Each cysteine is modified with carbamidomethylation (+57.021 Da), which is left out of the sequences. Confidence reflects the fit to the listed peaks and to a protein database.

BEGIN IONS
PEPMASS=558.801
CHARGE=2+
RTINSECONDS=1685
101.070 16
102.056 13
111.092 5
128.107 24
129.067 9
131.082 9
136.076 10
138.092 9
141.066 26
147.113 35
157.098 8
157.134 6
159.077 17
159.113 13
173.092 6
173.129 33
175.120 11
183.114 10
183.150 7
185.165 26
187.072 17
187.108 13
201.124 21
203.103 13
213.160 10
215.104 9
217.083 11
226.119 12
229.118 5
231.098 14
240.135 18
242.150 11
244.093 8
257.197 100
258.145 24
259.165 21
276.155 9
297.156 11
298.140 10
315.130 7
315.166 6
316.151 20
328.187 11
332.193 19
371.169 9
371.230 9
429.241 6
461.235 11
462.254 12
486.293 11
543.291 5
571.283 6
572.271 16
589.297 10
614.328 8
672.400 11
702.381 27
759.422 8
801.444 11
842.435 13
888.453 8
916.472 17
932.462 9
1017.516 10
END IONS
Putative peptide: VTDVLQEGQK
Chance of being right: 99%
Lower-ranked matches: none found
Modified residues: none; Monoisotopic mass: 1115.5823 Da; Share of listed intensity explained: 38%; Bonds covered: 9 of 9; From protein: Polyribonucleotide nucleotidyltransferase (pnp, A0AA87NT67); Position in protein: 660-669
Marked peaks: immonium Q = 101.070 | immonium E = 102.056 | y1 = 147.113 | a2 = 173.129 | b2-H2O = 183.114 | b2 = 201.124 | y2-NH3 = 258.145 | b3-H2O = 298.140 | internal QEG = 315.130 | y3-NH3 = 315.166 | b3 = 316.151 | internal DVL = 328.187 | y3 = 332.193 | y4 = 461.235 | y5-H2O = 571.283 | y5-NH3 = 572.271 | y5 = 589.297 | y6 = 702.381 | y7 = 801.444 | b8 = 842.435 | y8 = 916.472 | y9 = 1017.516

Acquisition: The sample: material: cell pellet. Enzyme: trypsin. MS used: Q Exactive.